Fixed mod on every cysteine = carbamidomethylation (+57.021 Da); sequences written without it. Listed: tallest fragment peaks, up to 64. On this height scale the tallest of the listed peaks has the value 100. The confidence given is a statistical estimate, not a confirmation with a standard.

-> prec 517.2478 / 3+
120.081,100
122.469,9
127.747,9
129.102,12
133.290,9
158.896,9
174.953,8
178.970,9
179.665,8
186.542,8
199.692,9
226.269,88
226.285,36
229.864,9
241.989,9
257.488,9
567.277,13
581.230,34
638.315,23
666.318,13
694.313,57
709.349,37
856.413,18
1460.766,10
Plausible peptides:
- HEQGEIFAAEGYAK - 0.90
PTMs: none
Monoisotopic mass: 1548.7209 Da
Precursor mass error: +0.5 ppm
Share of listed intensity explained: 56%
Measured neutral mass: 1548.722 Da
Fragment assignments: immonium F (120.081), b6 (694.313), y7 (709.349), b5 (581.230), y6 (638.315), y8 (856.413), y5 (567.277), a6 (666.318), y1-H2O (129.102)

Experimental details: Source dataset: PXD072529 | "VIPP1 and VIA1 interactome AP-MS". Organisms in this study: Synechocystis sp. PCC 6803 and Chlamydomonas reinhardtii. Sample conditions: extract: co-immunoprecipitation eluate, in-gel trypsin digest. Proteolytic enzyme: trypsin. Fragmentation method: HCD.